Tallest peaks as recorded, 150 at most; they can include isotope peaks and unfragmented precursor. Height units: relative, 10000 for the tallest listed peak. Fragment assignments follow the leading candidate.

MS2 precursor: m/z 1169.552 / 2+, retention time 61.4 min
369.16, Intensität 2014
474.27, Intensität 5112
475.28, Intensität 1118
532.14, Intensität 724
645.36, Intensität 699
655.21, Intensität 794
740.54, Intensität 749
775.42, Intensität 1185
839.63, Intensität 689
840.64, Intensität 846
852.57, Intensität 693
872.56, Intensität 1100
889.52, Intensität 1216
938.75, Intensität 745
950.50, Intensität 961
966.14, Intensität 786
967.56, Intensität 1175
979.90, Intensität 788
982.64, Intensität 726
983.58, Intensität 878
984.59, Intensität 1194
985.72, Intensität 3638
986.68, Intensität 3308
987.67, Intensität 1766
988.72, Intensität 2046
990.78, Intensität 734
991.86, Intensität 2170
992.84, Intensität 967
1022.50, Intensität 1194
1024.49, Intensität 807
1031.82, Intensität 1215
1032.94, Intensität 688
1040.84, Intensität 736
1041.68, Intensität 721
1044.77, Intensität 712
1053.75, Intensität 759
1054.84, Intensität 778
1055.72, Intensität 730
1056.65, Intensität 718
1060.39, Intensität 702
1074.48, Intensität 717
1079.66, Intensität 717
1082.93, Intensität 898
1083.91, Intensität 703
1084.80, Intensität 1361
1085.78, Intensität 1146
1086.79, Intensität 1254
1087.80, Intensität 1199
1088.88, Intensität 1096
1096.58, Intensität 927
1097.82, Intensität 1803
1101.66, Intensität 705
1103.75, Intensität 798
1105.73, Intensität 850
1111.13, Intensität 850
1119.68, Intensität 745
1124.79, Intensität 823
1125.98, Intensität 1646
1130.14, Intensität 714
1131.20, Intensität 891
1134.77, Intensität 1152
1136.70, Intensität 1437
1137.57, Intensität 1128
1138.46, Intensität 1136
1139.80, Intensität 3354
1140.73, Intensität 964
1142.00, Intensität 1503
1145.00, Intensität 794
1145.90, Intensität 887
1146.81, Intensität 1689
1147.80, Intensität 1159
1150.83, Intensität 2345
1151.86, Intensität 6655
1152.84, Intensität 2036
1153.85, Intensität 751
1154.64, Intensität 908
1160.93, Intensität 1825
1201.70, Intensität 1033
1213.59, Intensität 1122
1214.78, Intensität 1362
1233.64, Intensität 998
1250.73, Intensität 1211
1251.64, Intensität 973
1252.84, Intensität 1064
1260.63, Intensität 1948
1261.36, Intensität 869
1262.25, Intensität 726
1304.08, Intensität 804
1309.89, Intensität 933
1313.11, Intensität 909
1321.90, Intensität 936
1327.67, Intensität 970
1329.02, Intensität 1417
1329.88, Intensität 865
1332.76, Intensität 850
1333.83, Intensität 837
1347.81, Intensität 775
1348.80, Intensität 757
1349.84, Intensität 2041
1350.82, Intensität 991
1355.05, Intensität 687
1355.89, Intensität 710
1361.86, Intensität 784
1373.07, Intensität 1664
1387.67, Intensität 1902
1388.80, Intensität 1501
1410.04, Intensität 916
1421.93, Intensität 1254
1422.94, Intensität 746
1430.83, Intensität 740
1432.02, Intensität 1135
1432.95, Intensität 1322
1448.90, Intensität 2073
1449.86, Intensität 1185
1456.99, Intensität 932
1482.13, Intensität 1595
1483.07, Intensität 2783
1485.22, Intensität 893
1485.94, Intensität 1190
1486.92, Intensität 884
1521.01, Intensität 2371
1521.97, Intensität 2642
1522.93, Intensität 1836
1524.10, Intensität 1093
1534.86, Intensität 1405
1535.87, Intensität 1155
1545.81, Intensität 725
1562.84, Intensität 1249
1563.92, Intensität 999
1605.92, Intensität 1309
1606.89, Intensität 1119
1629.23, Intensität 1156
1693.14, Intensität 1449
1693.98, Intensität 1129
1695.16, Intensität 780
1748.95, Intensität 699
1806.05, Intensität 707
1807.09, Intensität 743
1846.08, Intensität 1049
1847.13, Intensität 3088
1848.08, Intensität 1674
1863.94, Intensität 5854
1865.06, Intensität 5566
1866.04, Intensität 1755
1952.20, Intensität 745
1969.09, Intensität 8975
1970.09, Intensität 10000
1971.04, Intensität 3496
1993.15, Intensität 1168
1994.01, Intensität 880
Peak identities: 474.27 y4 | 775.42 y6 +WD | 889.52 y7 +N | 988.72 y8 +V | 1201.70 y10 +NV | 1387.67 y11 +W | 1534.86 y12 +F | 1605.92 y13 +A | 1806.05 y15 +IS | 1969.09 y16 +Y | 369.16 b3 +RPD | 532.14 b4 +Y | 645.36 b5 +I | 950.50 b8 +SAF | 1136.70 b9 +W | 1250.73 b10 +N | 1349.84 b11 +V | 1448.90 b12 +V | 1562.84 b13 +N | 1748.95 b14 +W | 1863.94 b15 +D | 1993.15 b16 +E | 872.56 y7-NH3 | 1119.68 b9-NH3 | 1233.64 b10-NH3 | 1332.76 b11-NH3 | 1430.83 b12-H2O | 1545.81 b13-NH3 | 475.28 y4 13C | 1137.57 b9 13C | 1251.64 b10 13C | 1333.83 b11-NH3 13C | 1350.82 b11 13C | 1388.80 y11 13C | 1449.86 b12 13C | 1535.87 y12 13C | 1563.92 b13 13C | 1606.89 y13 13C | 1807.09 y15 13C | 1865.06 b15 13C | 1970.09 y16 13C | 1994.01 b16 13C
Sequence: RPDYISAFWNVVNWDEVAR picked at isotope +1 [0.90]
Chemical formula: C108H153N29O30; Theoretical neutral mass: 2336.1338 Da; Bond coverage: 14 of 18; Species: Bacillus subtilis; Precursor neutral mass: 2337.089 Da (M+1 peak)

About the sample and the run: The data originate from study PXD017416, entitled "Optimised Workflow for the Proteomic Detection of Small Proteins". The sample under study is from Bacillus subtilis subsp. subtilis str. 168. Sample details: strain: 168 trp+; material: cells (intracellular proteins); extract: Arg-C digest; method: LTQ Orbitrap Elite, CID. Precursors were fragmented using CID. Low-resolution MS/MS; allow 0.5 m/z on fragment masses.